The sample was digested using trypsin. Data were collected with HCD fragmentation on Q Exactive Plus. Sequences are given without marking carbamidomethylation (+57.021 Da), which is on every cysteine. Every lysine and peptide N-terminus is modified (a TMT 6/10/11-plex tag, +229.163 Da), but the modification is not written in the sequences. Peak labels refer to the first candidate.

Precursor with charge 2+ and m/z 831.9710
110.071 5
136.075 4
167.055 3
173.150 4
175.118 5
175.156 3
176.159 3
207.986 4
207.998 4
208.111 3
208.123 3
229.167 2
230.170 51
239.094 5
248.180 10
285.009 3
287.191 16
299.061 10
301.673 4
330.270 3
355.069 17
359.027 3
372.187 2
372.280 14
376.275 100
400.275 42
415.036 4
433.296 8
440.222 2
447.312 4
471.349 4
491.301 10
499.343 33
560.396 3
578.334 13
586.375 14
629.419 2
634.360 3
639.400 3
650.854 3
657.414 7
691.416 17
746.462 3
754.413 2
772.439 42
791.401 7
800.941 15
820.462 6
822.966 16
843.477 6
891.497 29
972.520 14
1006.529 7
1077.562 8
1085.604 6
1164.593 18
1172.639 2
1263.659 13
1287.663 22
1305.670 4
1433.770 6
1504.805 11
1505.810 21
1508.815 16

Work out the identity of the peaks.
y1 +K (376.275), y2 +D (491.301), y3 +S (578.334), y4 +L (691.416), y5 +E (820.462), y6 +A (891.497), y7 +D (1006.529), y8 +A (1077.562), y9 +S (1164.593), y10 +V (1263.659), b1 +G (287.191), b2 +I (400.275), b3 +V (499.343), b4 +S (586.375), b5 +A (657.414), b6 +D (772.439), b7 +A (843.477), b8 +E (972.520), b9 +L (1085.604), b10 +S (1172.639), b11 +D (1287.663), b5-H2O (639.400), a2 (372.280), a3 (471.349), a5 (629.419), precursor-H2O 2+ (822.966), whole tag (230.170)

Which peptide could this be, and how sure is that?
GIVSADAELSDK, high, 99%

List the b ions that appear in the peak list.
b1, b2, b3, b4, b5, b6, b7, b8, b9, b10 and b11.

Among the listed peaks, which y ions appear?
y1, y2, y3, y4, y5, y6, y7, y8, y9 and y10.